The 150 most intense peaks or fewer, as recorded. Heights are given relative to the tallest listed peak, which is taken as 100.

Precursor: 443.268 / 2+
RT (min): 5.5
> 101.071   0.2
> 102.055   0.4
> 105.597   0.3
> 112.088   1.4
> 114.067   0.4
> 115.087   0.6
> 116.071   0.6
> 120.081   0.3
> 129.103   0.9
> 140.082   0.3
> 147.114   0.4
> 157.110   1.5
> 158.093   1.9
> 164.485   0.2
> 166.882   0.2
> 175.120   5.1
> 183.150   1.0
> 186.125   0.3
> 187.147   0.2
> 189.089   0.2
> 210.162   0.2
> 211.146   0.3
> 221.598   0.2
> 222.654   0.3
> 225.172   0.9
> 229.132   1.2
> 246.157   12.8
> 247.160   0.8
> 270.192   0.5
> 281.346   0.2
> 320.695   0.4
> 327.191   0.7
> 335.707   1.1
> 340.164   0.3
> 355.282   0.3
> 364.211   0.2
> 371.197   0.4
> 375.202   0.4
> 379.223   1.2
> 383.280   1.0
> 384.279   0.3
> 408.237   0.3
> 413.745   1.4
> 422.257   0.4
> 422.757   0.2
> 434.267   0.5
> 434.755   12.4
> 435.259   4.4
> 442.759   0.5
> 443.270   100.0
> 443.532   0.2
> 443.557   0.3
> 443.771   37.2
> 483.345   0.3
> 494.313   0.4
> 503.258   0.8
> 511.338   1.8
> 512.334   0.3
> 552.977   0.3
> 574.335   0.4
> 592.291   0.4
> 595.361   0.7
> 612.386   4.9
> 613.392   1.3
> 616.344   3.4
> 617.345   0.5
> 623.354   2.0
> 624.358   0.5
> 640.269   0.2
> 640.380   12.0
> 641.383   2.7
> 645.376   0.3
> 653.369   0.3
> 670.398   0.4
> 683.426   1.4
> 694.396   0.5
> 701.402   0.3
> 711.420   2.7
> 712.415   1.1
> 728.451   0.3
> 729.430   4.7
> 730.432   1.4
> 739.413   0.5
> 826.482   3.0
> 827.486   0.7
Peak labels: precursor(2+) at 443.270; precursor(2+) isotope at 443.771; y2 at 246.157; precursor-NH3(2+) at 434.755; b5 at 640.380; y1 at 175.120; a5 at 612.386; y6 at 729.430; precursor-NH3(2+) isotope at 435.259; y5 at 616.344; b5 isotope at 641.383; b6 at 711.420; b5-NH3 at 623.354; y1-NH3 at 158.093; b4 at 511.338; y1-H2O at 157.110; imm. R-NH3 at 112.088; y6 isotope at 730.432; a6 at 683.426; a5 isotope at 613.392; y2-NH3 at 229.132; b3 at 383.280; y2 isotope at 247.160; y4 at 503.258; b6-NH3 at 694.396; precursor-H2O(2+) at 434.267; b5-NH3 isotope at 624.358; y5 isotope at 617.345; b2 at 270.192; b4-NH3 at 494.313; y3 at 375.202; imm. E at 102.055; b5(2+) at 320.695; IQE internal at 371.197; a3 at 355.282; a4 at 483.345; imm. Q at 101.071
Top hit: RIIQEAR
Confidence in the match: firm, 99%
Chemical formula: C37H68N14O11; Matched intensity: 90%; Bonds covered: 6 of 6; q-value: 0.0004; Protein match: Putative regulatory protein DEACI_0134 (DEACI_0134, A0A8S0WQS7); Protein positions: 32-38; Measured neutral mass: 884.521 Da; Stretches of unproven order: none

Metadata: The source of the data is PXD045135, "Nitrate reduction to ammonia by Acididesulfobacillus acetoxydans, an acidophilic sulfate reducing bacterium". The sample is from Acididesulfobacillus acetoxydans. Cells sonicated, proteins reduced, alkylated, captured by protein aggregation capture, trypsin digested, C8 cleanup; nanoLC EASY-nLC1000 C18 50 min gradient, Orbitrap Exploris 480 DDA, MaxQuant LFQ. Recorded for this sample: strain: DSM 29876; material: cells; medium: anoxic basal medium with glycerol and yeast extract; time: mid-exponential phase; treatment: nitrate as electron acceptor (20 mM nitrate). Protease for the digest: trypsin. Acquired on Orbitrap Exploris 480 with HCD.